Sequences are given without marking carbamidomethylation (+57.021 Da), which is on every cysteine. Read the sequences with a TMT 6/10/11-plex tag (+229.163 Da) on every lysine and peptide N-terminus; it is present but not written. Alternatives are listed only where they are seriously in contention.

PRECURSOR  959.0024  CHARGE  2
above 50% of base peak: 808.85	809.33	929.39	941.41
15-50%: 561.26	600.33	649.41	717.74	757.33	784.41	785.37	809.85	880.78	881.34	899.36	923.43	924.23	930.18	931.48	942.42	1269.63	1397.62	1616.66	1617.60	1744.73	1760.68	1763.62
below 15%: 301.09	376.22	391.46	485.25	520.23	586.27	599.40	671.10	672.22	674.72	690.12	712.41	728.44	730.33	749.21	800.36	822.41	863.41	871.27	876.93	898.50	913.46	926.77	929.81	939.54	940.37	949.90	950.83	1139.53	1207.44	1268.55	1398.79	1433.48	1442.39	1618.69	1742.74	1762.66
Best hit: APSPEKAEEESER, 98%
Chemical formula: C75[13C]8H135N19[15N]2O30
Error: +0.5 ppm
Intensity explained: 24%
Cleavages seen: 6 of 12
Annotated peaks: 809.33 -> y12(2+); 1616.66 -> y12; 1617.60 -> y12+i; 1397.62 -> b9; 649.41 -> y5; 301.09 -> b1; 1268.55 -> b8; 949.90 -> prec-18(2+); 1139.53 -> b7; 485.25 -> b3; 1398.79 -> b9+i; 520.23 -> y4; 1742.74 -> b12

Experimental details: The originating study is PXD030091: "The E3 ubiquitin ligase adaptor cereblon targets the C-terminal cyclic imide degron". The study's record names Homo sapiens and Bos taurus. The sample: strain: HEK293T; material: cells. Proteins were digested with trypsin. Fragmentation: CID; instrument: Orbitrap Fusion Lumos. Expect fragment mass errors of up to 0.5 m/z.